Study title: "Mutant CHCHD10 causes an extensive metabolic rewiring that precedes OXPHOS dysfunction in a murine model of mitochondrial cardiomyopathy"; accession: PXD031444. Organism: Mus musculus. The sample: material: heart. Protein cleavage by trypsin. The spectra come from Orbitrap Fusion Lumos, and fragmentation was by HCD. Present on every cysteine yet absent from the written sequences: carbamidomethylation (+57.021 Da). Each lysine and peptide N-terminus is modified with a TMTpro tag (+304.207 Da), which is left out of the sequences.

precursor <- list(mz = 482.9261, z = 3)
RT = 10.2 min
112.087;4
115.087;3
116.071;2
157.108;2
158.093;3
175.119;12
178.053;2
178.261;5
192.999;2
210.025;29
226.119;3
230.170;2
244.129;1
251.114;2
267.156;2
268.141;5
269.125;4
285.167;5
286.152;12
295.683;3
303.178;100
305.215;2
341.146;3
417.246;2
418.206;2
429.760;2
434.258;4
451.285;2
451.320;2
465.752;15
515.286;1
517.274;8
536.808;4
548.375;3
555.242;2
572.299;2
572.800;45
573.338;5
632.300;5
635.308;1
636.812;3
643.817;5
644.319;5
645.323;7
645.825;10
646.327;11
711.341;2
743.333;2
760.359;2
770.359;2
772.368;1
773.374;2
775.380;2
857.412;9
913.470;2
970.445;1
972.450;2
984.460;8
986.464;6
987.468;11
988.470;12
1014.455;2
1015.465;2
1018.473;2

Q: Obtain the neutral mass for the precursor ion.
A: Computed: 1445.756 Da. Method: (m/z − 1.00728) × 3.

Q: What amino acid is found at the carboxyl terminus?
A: R = arginine.

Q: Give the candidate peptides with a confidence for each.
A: ERPQDVDQR (high)

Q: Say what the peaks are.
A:
R-NH3 immonium: 112.087
y1-H2O: 157.108
y1-NH3: 158.093
y1: 175.119
int PQ: 226.119
y2-H2O: 285.167
y2-NH3: 286.152
b2²⁺: 295.683
y2: 303.178
cleaved tag: 305.215
int PQD: 341.146
y3: 418.206
b1: 434.258
b5²⁺: 465.752
b6²⁺: 515.286
y4: 517.274
int PQDVD: 555.242
b7²⁺: 572.800
b2-NH3: 573.338
y5: 632.300
y6-NH3: 743.333
y6: 760.359
y7: 857.412
b5-NH3: 913.470

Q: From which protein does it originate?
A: RAC-alpha serine/threonine-protein kinase (Akt1, P31750), residues 40 to 48.

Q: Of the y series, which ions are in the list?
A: y1, y2, y3, y4, y5, y6 and y7.